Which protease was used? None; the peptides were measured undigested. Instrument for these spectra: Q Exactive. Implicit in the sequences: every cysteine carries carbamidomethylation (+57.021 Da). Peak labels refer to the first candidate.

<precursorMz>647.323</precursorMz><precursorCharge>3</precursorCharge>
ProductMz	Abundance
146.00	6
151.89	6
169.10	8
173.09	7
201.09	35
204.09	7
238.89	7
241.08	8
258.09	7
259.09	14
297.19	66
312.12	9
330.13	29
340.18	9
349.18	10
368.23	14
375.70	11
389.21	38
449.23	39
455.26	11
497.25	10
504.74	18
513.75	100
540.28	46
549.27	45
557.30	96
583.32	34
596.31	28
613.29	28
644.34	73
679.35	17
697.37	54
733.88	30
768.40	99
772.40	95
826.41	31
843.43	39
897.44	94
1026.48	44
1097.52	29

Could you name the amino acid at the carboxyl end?
Glycine, symbol G.

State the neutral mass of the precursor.
Taking the proton mass 1.00728 off the m/z and then multiplying by 3 gives 1938.947 Da.

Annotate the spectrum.
y4	389.21
y6	557.30
y7	644.34
y9	772.40
y10	843.43
b2	169.10
b5	497.25
b6	596.31
b7	697.37
b7^2+	349.18
b8	768.40
b9	897.44
b9^2+	449.23
b10	1026.48
b10^2+	513.75
b11	1097.52
b11^2+	549.27
b13^2+	613.29
y6-17	540.28
y10-17	826.41
b7-18	679.35
b7-18^2+	340.18
b8-18^2+	375.70
b10-18^2+	504.74
internal-TA	173.09
internal-AE	201.09
internal-EE-18	241.08
internal-EE	259.09
internal-PAK	297.19
internal-AEE-18	312.12
internal-AEE	330.13
internal-PAKA	368.23

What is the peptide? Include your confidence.
APRGDVTAEEAAGASPAKANG
Certainty: firm

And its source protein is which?
MARCKS-related protein (Marcksl1, P28667, Mus musculus), residues 8 to 28.